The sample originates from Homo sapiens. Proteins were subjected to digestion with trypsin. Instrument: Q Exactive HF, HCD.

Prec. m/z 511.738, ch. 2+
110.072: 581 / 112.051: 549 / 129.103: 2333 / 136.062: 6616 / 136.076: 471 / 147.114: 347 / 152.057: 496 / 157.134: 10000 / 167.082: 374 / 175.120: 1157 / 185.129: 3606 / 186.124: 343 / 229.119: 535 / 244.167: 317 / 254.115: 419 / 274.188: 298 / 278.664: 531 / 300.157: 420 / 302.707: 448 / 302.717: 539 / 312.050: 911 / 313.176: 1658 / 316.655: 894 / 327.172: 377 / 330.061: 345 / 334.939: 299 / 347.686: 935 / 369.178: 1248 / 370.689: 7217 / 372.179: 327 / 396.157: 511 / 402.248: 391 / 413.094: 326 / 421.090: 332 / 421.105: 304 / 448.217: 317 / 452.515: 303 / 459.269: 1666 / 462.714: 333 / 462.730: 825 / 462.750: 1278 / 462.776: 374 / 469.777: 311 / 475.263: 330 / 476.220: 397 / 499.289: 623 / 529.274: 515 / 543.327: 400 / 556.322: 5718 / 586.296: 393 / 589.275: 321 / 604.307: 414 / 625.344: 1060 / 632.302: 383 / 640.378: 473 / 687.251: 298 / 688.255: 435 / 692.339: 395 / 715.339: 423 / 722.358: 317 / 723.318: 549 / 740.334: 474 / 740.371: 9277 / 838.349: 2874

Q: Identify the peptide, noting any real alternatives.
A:
1. AIDS[+79.9663]PGGAVR - 0.99

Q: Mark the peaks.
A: 157.134 a2, 175.120 y1, 185.129 b2, 229.119 internal-ID, 274.188 y2, 278.664 y6++, 300.157 b3, 313.176 y7-H3PO4++, 369.178 b4-H3PO4, 370.689 y8-H3PO4++, 402.248 y4, 459.269 y5, 462.750 prec-H3PO4++, 476.220 y9++, 556.322 y6, 625.344 y7-H3PO4, 723.318 y7, 740.371 y8-H3PO4, 838.349 y8